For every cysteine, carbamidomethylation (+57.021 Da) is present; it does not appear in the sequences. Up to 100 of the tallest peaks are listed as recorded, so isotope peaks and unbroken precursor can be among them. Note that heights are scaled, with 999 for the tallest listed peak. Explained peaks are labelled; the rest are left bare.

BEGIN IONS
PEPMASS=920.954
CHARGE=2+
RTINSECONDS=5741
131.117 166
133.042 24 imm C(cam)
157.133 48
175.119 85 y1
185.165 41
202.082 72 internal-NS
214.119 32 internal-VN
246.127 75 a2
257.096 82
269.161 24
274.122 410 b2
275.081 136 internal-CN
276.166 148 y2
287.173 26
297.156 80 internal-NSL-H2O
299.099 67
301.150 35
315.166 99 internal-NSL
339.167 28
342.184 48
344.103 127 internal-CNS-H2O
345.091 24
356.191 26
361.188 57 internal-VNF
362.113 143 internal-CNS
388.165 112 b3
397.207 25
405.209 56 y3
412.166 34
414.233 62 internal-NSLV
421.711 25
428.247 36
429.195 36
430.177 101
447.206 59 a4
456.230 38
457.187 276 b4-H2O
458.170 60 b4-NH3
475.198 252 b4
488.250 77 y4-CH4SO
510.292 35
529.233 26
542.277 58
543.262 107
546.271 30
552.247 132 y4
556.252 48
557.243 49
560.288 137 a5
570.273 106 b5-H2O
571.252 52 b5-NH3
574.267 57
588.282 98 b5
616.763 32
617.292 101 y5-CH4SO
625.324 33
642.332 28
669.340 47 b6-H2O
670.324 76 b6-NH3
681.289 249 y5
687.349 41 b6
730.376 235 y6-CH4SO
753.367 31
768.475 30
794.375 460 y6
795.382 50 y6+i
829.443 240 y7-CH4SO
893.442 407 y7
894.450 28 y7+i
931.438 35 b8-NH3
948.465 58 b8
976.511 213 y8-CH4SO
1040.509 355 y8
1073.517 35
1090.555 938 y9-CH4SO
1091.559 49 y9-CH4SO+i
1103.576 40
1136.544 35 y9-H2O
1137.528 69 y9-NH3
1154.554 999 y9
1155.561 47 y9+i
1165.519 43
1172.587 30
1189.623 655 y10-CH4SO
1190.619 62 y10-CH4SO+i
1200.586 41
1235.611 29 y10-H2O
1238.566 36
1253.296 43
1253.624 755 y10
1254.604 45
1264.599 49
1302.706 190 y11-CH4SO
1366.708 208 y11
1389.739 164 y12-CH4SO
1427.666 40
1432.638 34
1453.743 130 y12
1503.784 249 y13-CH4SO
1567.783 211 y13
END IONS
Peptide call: LCNSLVNFVLEM[+15.9949]ETR
Match confidence: near certain
Not ruled out: -
Formula: C78H129N21O26S2 | Share of listed intensity explained: 84% | Bond coverage: 13 of 14 | From protein: Thioredoxin domain-containing protein (KIW84_063695, A0A9D4W8A5) | Taxon: Pisum sativum | Measured neutral mass: 1839.893 Da | Stretches of unproven order: L1-C2

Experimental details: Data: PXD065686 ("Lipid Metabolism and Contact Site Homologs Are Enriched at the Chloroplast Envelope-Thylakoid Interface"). Taxon: Lathyrus oleraceus. Sample conditions: material: chloroplast membrane fraction; extract: sucrose gradient membrane fraction, in-gel tryptic digest. Digestion: trypsin. The instrument in this experiment was Orbitrap Eclipse.